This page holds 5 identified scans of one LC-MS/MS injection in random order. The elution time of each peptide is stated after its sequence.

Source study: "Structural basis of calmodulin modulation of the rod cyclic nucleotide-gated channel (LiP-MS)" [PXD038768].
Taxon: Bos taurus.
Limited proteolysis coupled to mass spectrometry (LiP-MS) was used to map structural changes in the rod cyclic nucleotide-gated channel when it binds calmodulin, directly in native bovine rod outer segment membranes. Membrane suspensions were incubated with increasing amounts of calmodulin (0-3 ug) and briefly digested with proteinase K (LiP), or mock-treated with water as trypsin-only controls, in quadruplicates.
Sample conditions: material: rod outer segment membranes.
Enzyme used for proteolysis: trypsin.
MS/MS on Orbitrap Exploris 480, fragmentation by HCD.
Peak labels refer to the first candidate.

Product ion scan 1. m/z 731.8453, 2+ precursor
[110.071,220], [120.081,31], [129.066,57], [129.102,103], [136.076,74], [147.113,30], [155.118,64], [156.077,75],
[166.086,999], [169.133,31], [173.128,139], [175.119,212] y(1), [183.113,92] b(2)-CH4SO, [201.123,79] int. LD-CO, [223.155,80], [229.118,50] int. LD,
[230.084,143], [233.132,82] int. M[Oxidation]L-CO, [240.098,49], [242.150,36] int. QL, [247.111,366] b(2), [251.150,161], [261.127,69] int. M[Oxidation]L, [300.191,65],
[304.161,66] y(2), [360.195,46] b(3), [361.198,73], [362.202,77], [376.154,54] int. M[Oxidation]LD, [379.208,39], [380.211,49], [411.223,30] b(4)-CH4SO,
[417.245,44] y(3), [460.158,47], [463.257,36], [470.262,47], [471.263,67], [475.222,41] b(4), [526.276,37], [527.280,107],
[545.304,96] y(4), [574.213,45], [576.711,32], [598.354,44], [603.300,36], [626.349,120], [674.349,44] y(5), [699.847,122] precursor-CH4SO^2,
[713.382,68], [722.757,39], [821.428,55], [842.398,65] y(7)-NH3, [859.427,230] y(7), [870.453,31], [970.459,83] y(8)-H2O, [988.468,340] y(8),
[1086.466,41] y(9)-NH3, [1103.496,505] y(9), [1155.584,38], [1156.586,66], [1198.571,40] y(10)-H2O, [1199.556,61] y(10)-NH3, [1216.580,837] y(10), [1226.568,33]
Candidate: VM[Oxidation]LDEQGEQLER - 99%
Recorded at 50.4 min

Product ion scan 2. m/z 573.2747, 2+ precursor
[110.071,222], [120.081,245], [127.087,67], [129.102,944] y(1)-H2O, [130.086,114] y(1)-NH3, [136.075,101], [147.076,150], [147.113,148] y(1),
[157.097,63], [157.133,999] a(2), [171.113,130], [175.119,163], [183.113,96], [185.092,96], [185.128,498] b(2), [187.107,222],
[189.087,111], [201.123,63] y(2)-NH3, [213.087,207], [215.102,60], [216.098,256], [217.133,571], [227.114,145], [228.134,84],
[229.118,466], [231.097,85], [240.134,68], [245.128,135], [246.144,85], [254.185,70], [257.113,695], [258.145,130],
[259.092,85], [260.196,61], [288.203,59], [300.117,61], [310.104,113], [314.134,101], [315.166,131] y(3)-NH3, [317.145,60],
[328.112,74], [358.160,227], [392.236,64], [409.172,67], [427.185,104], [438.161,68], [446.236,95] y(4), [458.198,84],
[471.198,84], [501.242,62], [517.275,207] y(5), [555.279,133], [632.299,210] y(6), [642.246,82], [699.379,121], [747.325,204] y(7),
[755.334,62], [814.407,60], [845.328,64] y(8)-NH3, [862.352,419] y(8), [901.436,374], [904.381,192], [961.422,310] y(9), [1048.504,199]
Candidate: AIVDDDANNAK - 99%
Recorded at 25.6 min

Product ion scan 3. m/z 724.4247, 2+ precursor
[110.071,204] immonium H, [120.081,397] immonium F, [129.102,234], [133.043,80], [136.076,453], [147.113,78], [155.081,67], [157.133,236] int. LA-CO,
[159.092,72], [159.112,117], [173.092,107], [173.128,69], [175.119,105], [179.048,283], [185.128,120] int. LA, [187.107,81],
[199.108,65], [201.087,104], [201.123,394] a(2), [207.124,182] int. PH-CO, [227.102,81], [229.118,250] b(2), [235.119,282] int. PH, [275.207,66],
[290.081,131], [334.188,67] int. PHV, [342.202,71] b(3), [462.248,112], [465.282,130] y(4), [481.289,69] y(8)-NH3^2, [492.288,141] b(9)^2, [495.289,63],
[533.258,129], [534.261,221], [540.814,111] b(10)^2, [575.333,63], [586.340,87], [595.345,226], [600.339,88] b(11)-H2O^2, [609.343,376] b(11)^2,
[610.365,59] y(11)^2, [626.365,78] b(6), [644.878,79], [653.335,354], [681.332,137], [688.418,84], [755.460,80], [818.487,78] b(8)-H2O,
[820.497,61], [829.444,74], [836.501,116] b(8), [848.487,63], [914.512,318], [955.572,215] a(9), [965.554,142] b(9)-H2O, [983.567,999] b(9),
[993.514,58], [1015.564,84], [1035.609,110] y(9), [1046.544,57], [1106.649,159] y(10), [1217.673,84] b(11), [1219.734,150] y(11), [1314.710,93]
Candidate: EVLAGRPLFPHVL - 99%
Recorded at 102.2 min

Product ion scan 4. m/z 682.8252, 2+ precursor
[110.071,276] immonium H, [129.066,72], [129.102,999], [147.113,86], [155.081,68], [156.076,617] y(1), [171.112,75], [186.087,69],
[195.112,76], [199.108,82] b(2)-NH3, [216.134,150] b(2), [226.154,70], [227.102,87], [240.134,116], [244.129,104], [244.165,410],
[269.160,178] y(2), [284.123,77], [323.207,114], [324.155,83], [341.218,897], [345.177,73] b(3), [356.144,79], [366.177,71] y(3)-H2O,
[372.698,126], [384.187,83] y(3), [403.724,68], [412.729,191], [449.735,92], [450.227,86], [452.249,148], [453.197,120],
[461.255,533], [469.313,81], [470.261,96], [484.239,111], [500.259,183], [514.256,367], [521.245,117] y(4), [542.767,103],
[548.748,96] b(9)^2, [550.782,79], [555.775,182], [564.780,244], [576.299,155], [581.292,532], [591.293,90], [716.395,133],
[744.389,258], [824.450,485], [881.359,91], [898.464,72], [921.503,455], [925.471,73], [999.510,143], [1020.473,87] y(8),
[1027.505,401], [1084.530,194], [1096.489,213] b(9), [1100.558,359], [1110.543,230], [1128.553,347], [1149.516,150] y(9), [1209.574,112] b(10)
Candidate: SKEEQELHDIH - 99%
Recorded at 28.0 min

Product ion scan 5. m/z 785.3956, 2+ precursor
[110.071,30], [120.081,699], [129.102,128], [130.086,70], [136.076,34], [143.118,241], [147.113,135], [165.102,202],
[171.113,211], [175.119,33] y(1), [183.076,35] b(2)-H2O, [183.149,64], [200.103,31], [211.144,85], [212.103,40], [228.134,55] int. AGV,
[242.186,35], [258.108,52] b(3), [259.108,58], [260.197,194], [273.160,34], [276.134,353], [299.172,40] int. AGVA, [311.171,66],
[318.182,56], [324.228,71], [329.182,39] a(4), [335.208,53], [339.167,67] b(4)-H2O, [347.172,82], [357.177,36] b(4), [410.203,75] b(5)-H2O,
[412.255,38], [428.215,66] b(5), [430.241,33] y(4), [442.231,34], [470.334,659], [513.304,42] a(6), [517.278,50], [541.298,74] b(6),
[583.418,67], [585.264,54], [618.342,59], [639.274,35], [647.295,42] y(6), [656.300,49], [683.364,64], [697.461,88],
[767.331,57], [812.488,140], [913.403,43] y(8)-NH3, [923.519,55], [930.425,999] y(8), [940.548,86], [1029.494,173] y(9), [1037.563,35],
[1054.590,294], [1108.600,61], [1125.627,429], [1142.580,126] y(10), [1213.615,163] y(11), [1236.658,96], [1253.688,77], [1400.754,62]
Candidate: EAGVALVPWGC[Carbamidomethyl]PGTR - 99%
Recorded at 93.9 min